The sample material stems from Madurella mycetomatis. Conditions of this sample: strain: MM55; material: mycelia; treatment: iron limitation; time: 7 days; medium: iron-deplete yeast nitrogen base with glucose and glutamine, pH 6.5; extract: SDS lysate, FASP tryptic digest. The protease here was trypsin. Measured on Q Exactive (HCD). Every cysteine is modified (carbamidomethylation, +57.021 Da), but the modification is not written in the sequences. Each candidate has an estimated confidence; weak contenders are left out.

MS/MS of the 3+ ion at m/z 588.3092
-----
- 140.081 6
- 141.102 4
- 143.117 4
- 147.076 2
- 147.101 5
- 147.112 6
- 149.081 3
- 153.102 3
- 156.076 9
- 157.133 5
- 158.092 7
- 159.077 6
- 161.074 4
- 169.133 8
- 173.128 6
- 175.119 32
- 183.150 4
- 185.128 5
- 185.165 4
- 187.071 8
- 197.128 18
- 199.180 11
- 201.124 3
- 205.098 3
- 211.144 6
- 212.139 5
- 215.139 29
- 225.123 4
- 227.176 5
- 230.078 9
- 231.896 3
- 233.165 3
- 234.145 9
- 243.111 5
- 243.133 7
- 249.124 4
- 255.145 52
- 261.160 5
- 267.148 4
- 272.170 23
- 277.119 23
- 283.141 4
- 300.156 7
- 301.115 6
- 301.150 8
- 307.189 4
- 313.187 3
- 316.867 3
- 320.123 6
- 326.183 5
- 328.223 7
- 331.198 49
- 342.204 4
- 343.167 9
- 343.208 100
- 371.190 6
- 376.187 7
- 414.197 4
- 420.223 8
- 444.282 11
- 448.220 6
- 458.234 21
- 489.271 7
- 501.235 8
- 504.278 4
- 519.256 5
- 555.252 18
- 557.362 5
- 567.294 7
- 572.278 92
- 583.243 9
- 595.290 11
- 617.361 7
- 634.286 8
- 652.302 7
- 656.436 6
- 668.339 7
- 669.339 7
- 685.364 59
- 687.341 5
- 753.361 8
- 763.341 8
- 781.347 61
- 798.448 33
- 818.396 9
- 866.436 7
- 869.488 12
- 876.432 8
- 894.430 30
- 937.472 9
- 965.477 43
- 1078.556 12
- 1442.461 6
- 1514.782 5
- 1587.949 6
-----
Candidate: KGDFFGELALLNDAPR
Certainty: confident
Also possible: none in contention
Modified residues: none
Bond coverage: 13 of 15
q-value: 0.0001
Source protein: cAMP-dependent protein kinase regulatory subunit (MMYC01_203258, A0A175W6U6)
Species: Madurella mycetomatis
Observed mass: 1761.906 Da
Residues the ladder does not order: K1-D3
Peaks accounted for: 157.133 int LA-CO; 158.092 y1-NH3+; 159.077 int GE-CO; 175.119 y1+; 185.128 int LA; 187.071 int GE; 199.180 int LL-CO; 205.098 int FG; 227.176 int LL; 230.078 int ND; 255.145 y2-NH3+; 272.170 y2+; 283.141 b3-H2O+; 300.156 int GEL; 301.115 int NDA; 301.150 b3+; 320.123 int GDF; 326.183 y3-NH3+; 343.208 y3+; 371.190 int GELA; 414.197 int LNDA; 420.223 a4+; 448.220 b4+; 458.234 y4+; 555.252 y5-NH3+; 567.294 a5+; 572.278 y5+; 595.290 b5+; 634.286 b6-H2O+; 652.302 b6+; 668.339 y6-NH3+; 685.364 y6+; 753.361 a7+; 763.341 b7-H2O+; 781.347 b7+; 798.448 y7+; 866.436 a8+; 869.488 y8+; 876.432 b8-H2O+; 894.430 b8+; 937.472 a9+; 965.477 b9+; 1078.556 b10+
Probably mixed in: ELFEVLLPSK, charge 2, m/z 587.84; its peaks: 147.112 y1+; 234.145 y2+; 243.133 b2+; 331.198 y3+; 444.282 y4+; 557.362 y5+; 656.436 y6+